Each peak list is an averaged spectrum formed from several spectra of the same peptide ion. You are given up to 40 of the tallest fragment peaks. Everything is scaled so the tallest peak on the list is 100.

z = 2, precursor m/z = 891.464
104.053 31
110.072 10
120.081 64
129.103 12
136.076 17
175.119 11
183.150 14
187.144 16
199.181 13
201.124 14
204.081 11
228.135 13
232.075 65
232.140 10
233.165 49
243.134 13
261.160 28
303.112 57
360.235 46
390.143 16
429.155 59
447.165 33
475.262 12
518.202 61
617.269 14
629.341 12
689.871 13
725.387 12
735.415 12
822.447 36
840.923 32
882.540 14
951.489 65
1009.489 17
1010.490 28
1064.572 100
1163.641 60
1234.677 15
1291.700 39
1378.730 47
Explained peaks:
104.053: imm. M
120.081: imm. F
175.119: y1
228.135: int GAV
232.140: y2
233.165: int FL-CO
243.134: int IE
261.160: int FL
360.235: y3
475.262: y4
689.871: y13^2
725.387: y14^2
735.415: y6
822.447: y7
951.489: y8
1064.572: y9
1163.641: y10
1234.677: y11
1291.700: y12
1378.730: y13
Ranked matches:
* KGM[+15.9949]ASGAVIESFLDKGR (99%)
Share of listed intensity explained: 57%
Protein match: Translation initiation factor IF-2 (infB, P0A705)
Taxon: Escherichia coli
Order not fixed by the main ion series: K1-M3, F12-L13

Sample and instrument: Species sampled: Escherichia coli. Acquired with HCD fragmentation.